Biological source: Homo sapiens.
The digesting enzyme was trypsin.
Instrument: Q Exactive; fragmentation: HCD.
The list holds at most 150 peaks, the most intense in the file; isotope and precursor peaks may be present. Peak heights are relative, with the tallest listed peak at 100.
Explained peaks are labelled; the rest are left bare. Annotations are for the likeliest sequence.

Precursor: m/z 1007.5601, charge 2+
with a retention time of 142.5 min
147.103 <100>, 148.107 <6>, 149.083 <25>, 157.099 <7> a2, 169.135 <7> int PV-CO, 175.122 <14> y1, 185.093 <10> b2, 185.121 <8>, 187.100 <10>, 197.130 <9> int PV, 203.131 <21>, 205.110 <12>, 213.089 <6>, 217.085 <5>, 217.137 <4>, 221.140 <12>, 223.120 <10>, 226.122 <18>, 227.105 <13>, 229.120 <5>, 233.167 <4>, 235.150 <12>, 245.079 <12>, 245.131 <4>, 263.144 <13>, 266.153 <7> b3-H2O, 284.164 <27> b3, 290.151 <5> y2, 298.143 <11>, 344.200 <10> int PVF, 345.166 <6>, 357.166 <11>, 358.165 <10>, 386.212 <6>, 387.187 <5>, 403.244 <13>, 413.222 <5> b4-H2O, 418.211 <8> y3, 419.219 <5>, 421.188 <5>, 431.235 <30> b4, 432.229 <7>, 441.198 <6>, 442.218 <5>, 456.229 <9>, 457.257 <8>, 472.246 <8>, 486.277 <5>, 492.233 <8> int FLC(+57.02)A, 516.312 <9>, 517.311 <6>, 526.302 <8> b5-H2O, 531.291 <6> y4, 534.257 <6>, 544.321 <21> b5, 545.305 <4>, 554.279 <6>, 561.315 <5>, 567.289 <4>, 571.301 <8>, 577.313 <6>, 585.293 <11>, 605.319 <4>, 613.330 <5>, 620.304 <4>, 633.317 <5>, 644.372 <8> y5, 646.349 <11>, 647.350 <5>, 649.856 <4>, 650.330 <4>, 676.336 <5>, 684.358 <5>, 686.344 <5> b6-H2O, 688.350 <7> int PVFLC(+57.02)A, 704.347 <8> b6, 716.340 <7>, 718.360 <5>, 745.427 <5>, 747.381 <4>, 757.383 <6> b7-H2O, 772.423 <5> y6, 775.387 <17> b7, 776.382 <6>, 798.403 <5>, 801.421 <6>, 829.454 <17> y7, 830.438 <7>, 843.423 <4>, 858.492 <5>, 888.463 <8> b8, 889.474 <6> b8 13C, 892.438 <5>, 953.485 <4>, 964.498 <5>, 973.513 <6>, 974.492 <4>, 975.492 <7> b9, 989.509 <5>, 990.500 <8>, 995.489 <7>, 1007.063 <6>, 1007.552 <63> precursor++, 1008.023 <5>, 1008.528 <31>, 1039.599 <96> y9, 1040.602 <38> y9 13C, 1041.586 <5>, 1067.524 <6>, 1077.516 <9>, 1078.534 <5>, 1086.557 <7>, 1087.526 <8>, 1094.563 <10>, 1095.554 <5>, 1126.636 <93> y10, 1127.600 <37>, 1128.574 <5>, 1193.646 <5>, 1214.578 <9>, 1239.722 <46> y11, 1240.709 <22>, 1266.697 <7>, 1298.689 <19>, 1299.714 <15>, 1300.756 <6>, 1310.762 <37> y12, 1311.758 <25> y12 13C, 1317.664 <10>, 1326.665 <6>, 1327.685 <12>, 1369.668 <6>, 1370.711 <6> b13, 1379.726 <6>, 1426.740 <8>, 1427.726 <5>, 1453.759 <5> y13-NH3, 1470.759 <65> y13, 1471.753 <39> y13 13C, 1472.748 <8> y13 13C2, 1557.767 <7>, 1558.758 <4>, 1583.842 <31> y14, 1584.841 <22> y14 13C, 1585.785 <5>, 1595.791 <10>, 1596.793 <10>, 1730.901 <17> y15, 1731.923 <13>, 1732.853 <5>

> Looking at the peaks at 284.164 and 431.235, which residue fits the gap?
Measured gap 147.071 versus residue mass 147.068: a match to phenylalanine (F).

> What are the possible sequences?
{"SPVFLC(+57.02)ALSPLGQLLQDR": "99%"}

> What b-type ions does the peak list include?
b2, b3, b4, b5, b6, b7, b8, b9 and b13.

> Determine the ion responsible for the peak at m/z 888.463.
The annotation at m/z 888.463 is b8, which stands for the first 8 residues (SPVFLCAL), charge 1+.

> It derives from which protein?
Monocarboxylate transporter 4 (SLC16A3, O15427), residues 156 to 173.